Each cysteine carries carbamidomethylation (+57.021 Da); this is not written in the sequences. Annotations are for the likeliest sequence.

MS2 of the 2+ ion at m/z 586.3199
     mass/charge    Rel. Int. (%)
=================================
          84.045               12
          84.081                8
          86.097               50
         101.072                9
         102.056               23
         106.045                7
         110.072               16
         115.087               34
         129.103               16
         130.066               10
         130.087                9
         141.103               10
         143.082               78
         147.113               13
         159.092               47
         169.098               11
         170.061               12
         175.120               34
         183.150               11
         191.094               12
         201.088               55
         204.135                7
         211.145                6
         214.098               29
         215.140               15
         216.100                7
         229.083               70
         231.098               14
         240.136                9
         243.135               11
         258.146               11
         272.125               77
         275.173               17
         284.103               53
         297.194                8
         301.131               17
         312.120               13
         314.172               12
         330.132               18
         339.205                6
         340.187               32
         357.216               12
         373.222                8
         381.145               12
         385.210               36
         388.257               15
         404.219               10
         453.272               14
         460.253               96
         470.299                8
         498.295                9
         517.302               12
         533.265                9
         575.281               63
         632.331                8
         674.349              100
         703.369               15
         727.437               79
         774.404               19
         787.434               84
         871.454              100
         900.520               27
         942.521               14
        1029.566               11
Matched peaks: 175.12 -> y1; 373.22 -> y3; 460.25 -> y4; 575.28 -> y5; 674.35 -> y6; 787.43 -> y7; 900.52 -> y8; 1029.57 -> y9; 143.08 -> b2; 272.13 -> b3; 385.21 -> b4; 498.30 -> b5; 115.09 -> a2; 357.22 -> a4; 470.30 -> a5; 201.09 -> internal AE; 215.14 -> internal EL-CO; 243.14 -> internal EL; 314.17 -> internal AEL; 84.05 -> immonium E-H2O; 86.10 -> immonium L/I; 102.06 -> immonium E
Suggested sequence: AAELLVDSPTR, probability 99%
Modified residues: none | Molecular formula: C50H86N14O18 | Mass error: +0.7 ppm | Explained intensity: 51% | Backbone bonds with an ion: 8 of 10 | Source protein: Choline oxidase (codA, A0ABY3YZV9) | Residues the ladder does not order: P9-T10

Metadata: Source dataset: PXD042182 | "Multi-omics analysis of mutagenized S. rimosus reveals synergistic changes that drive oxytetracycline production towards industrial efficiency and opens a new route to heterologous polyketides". The sample was taken from Streptomyces rimosus subsp. rimosus. The enzyme used for digestion was trypsin. Tandem mass spectra were obtained on Q Exactive HF. Peaks come from MaxQuant's processed lists, in which most multiply charged fragments are given as 1+.